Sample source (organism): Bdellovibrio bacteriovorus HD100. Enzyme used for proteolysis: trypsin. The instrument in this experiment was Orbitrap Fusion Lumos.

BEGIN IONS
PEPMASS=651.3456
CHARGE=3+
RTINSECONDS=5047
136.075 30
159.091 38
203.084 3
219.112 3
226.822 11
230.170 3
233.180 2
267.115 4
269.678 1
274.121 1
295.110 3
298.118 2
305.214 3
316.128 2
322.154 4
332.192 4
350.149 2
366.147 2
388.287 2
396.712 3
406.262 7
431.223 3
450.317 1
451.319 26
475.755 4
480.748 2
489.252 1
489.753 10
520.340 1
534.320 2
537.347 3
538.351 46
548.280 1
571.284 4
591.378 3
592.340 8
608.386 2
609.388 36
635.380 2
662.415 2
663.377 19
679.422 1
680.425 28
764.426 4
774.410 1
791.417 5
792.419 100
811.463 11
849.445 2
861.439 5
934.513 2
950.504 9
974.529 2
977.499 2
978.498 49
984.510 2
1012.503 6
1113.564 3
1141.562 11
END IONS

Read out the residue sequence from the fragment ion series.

The neutral mass is 1951.015 Da for the 3+ precursor at m/z 651.3456.

The y series goes from the C-terminus, and its starting value is water plus a proton (19.018):
y1 451.319: +432.301 = K(+304.21)
y2 538.351: +87.032 = S
y3 609.388: +71.037 = A
y4 680.425: +71.037 = A
y5 811.463: +131.038 = M
y6 974.529: +163.066 = Y
From the last y ion to the intact peptide (MH+): 977.49 = a gap, left open

b ladder as read from the N-terminus, with a proton (1.007) as the base:
b1 406.262: +405.255 = T with the terminal +304.21
b2 592.340: +186.078 = W
b3 663.377: +71.037 = A
b4 792.419: +129.042 = E
b5 978.498: +186.079 = W
b6 1141.562: +163.064 = Y

The peptide assignment is [+304.2071]-TWAEWYMAASK[+304.2071], for which the calculated mass is 1951.016 Da.

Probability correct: 99%
Fragment matches: {"y1+": 451.32, "y2+": 538.35, "y2++": 269.68, "y3+": 609.39, "y4+": 680.43, "y5+": 811.46, "y6+": 974.53, "b1+": 406.26, "b2+": 592.34, "b3+": 663.38, "b4+": 792.42, "b5+": 978.50, "b6+": 1141.56, "y2-H2O+": 520.34, "y3-H2O+": 591.38, "y4-H2O+": 662.42, "b4-H2O+": 774.41, "a3+": 635.38, "a4+": 764.43, "a5+": 950.50, "a6+": 1113.56, "int. MA": 203.08, "int. YM-CO": 267.12, "int. MAA": 274.12, "int. YM": 295.11, "int. EW-H2O": 298.12, "int. EW": 316.13, "int. WY-CO": 322.15, "int. WY": 350.15, "int. YMA": 366.15, "immonium Y": 136.08, "immonium W": 159.09, "tag ion": 305.21}